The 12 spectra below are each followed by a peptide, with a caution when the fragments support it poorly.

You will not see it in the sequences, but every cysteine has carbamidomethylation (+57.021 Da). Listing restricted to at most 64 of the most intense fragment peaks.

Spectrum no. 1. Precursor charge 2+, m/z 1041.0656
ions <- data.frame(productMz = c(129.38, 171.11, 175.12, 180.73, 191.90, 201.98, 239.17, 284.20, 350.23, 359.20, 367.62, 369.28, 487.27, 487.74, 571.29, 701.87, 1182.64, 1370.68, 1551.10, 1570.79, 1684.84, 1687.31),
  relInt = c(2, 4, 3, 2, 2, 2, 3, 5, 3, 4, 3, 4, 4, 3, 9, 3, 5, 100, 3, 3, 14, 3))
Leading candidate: VALLGGSIPMQQEQQNIVR - 90%
Monoisotopic mass: 2080.1099 Da
Mass error: +3.2 ppm
Species: Trichoplusia ni
Fragment matches:
- b2, 171.11
- y1, 175.12
- b3, 284.20
- y11, 1370.68
- y13, 1570.79
- y15, 1684.84

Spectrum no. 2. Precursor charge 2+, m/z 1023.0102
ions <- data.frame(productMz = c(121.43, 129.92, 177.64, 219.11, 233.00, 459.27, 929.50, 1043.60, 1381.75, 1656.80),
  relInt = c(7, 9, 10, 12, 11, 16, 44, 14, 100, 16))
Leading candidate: FAVADCPQNILLEDAAAAR - 90%
Monoisotopic mass: 2044.0048 Da
Mass error: +0.5 ppm
Species: Trichoplusia ni
Fragment matches:
- b2, 219.11
- y5, 459.27
- y9, 929.50
- y13, 1381.75
- y15, 1656.80

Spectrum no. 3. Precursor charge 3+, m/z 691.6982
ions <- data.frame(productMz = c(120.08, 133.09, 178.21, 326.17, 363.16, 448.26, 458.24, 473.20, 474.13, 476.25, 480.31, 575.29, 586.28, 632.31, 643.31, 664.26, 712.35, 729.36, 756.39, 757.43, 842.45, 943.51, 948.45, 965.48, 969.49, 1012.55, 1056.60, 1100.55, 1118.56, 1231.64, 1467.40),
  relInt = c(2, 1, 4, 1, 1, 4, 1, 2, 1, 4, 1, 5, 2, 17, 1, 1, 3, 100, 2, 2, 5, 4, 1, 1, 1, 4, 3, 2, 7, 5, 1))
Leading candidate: TGFGLPEVM(ox)LGLLPGGGGTQR - 90%
Monoisotopic mass: 2072.0725 Da
Mass error: +0.1 ppm
Fragment matches:
- F immonium, 120.08
- int(PEV), 326.17
- b4, 363.16
- a5, 448.26
- b5-H2O, 458.24
- b5, 476.25
- y6, 575.29
- y7, 632.31
- int(PEVM(ox)LG), 643.31
- y8-NH3, 712.35
- y8, 729.36
- y9, 842.45
- b9, 948.45
- y11, 1012.55
- b11-H2O, 1100.55
- b11, 1118.56
- b12, 1231.64

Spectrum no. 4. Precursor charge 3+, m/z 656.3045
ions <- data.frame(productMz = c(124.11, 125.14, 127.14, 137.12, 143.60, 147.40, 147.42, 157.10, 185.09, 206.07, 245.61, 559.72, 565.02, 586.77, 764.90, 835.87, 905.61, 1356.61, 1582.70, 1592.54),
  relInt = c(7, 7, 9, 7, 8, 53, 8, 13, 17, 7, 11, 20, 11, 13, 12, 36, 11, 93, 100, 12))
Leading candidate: LSPSPEPSHDNTSSSPAEK - 60%; alternatively other - 40%
Fragment matches:
- int(SP-CO), 157.10
- int(SP), 185.09
- y11^2, 586.77
- y13, 1356.61
- y15, 1582.70

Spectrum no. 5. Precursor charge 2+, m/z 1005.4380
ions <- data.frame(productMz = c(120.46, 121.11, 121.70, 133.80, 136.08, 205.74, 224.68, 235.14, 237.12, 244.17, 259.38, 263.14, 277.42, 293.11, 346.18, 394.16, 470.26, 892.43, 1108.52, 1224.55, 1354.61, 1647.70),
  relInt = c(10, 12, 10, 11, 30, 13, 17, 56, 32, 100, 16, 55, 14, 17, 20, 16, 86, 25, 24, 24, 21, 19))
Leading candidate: VYTYEMDSESTSFPEPK - 90%
Monoisotopic mass: 2008.8612 Da
Mass error: +0.1 ppm
Species: Trichoplusia ni
Fragment matches:
- Y immonium, 136.08
- a2, 235.14
- y2, 244.17
- b2, 263.14
- int(YE), 293.11
- b3-H2O, 346.18
- int(TYE), 394.16
- y4, 470.26
- y8, 892.43
- y10, 1108.52
- y12, 1354.61

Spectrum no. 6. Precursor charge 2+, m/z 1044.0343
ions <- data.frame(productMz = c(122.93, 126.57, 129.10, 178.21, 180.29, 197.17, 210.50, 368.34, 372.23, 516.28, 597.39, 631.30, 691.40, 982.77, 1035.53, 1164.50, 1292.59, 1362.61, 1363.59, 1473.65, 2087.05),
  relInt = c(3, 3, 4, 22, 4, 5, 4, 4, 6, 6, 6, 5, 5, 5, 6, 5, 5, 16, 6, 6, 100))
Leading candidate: KLELLQAQSQDTTDSGPQK - 90%
Monoisotopic mass: 2086.0542 Da
Mass error: -0.1 ppm
Species: Trichoplusia ni
Fragment matches:
- y1-H2O, 129.10
- y3, 372.23
- y5, 516.28
- b5, 597.39
- y6, 631.30
- prec-NH3^2, 1035.53
- y13, 1362.61
- y14-NH3, 1473.65
- prec, 2087.05

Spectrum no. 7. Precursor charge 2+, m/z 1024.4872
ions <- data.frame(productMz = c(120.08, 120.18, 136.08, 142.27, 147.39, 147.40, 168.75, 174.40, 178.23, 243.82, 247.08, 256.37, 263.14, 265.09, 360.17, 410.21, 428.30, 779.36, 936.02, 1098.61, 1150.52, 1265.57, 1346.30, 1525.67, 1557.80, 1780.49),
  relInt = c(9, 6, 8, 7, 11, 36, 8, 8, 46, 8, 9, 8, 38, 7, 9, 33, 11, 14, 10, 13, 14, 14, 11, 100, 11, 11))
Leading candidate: YVFLPYDNASVATEDTSR - 90%
Monoisotopic mass: 2046.9535 Da
Mass error: +3.1 ppm
Species: Trichoplusia ni
Fragment matches:
- F immonium, 120.08
- Y immonium, 136.08
- b2, 263.14
- b3, 410.21
- y7, 779.36
- y11, 1150.52
- y12, 1265.57
- y14, 1525.67

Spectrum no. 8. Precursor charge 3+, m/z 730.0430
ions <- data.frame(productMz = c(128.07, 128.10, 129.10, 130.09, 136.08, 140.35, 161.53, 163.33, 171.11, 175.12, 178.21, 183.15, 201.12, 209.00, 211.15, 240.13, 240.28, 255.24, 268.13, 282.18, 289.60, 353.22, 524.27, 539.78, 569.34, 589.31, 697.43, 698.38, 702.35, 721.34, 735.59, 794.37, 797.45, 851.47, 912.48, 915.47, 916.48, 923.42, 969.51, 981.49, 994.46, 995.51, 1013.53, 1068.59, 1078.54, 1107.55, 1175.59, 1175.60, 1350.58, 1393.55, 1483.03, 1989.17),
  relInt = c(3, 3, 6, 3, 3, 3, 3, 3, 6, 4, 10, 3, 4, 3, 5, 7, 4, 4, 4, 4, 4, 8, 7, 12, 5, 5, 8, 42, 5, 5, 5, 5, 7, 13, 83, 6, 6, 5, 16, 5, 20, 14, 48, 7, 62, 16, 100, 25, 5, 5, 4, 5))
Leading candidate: LRVAEEVDTPPTEQVFTEK - 90%
Monoisotopic mass: 2187.1059 Da
Mass error: +0.6 ppm
Species: Trichoplusia ni
Fragment matches:
- y1-H2O, 129.10
- y1-NH3, 130.09
- int(VA), 171.11
- y4, 524.27
- y9^2, 539.78
- b5, 569.34
- b6, 698.38
- int(PTEQVF), 702.35
- b7, 797.45
- b8, 912.48
- y8, 981.49
- b9-H2O, 995.51
- b9, 1013.53
- y9, 1078.54
- y10, 1175.59

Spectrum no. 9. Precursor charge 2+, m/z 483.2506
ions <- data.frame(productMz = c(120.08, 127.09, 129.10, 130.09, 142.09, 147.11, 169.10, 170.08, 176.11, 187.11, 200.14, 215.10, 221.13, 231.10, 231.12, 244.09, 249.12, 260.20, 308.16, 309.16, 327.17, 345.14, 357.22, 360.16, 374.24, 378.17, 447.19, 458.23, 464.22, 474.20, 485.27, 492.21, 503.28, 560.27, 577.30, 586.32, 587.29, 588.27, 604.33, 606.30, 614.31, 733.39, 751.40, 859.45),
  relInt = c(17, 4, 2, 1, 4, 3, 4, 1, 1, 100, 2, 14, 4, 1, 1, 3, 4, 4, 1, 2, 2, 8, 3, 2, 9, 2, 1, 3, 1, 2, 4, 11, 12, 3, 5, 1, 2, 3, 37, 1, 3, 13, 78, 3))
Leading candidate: DVFTENIK - 99%
Monoisotopic mass: 964.4866 Da
Mass error: +0.1 ppm
Fragment matches:
- F immonium, 120.08
- y1-H2O, 129.10
- y1-NH3, 130.09
- y1, 147.11
- a2, 187.11
- b2, 215.10
- int(FT-CO), 221.13
- int(TE), 231.10
- int(FT-H2O), 231.12
- int(EN), 244.09
- int(FT), 249.12
- y2, 260.20
- int(TEN), 345.14
- y3-NH3, 357.22
- int(FTE-H2O), 360.16
- y3, 374.24
- int(FTE), 378.17
- int(TENI), 458.23
- y4-H2O, 485.27
- int(FTEN), 492.21
- y4, 503.28
- y5-H2O, 586.32
- y5, 604.33
- y6-H2O, 733.39
- y6, 751.40

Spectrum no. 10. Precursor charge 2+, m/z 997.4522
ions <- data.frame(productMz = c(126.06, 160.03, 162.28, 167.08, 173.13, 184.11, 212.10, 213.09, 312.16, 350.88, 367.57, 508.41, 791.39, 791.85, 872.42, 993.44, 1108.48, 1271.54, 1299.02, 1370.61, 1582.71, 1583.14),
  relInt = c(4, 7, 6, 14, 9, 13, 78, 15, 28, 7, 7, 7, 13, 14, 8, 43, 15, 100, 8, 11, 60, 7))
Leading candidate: SIPNPDVYDSDSNQSIDK - 90%
Monoisotopic mass: 1992.8912 Da
Mass error: -0.7 ppm
Species: Trichoplusia ni
Fragment matches:
- a2, 173.13
- int(PN-CO), 184.11
- int(PN), 212.10
- int(PD), 213.09
- int(PDV), 312.16
- y7, 791.39
- y14^2, 791.85
- y10, 1108.48
- y11, 1271.54
- y12, 1370.61
- y14, 1582.71

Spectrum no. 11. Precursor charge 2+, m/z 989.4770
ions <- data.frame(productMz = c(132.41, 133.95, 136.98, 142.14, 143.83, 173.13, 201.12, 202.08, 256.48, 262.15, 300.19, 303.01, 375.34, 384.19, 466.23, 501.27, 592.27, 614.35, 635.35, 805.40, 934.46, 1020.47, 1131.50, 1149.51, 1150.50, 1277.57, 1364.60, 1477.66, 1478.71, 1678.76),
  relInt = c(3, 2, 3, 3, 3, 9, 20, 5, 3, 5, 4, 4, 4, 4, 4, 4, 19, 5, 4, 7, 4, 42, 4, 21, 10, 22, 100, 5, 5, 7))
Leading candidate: SLVSNLSQESQNVNSESR - 99%
Monoisotopic mass: 1976.9399 Da
Mass error: -0.2 ppm
Fragment matches:
- a2, 173.13
- b2, 201.12
- int(SN), 202.08
- y2, 262.15
- b3, 300.19
- b5, 501.27
- y5, 592.27
- b6, 614.35
- y9, 1020.47
- y10-H2O, 1131.50
- y10, 1149.51
- y11, 1277.57
- y12, 1364.60
- y15, 1678.76

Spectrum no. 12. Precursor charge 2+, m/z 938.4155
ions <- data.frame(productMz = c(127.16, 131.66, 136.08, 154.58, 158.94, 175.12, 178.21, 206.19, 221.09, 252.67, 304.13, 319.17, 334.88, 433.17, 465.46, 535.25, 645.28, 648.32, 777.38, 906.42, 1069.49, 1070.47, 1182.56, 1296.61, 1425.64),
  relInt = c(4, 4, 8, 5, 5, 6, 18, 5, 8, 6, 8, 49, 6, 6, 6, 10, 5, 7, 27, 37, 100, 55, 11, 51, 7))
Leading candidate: YGTEENIYEEITDGSR - 99%
Monoisotopic mass: 1874.8170 Da
Mass error: -0.3 ppm
Fragment matches:
- Y immonium, 136.08
- y1, 175.12
- b2, 221.09
- b3-H2O, 304.13
- y3, 319.17
- b4-H2O, 433.17
- y5, 535.25
- y6, 648.32
- y7, 777.38
- y8, 906.42
- y9, 1069.49
- y10, 1182.56
- y11, 1296.61
- y12, 1425.64

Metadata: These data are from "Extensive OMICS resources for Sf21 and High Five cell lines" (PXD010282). The study's record names Spodoptera frugiperda and Trichoplusia ni. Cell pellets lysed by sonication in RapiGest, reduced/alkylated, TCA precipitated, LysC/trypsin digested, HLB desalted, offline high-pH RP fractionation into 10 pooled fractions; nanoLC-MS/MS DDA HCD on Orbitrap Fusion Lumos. Proteolysis: trypsin. The peak lists were processed by MaxQuant, which moves fragments of known charge to their 1+ m/z.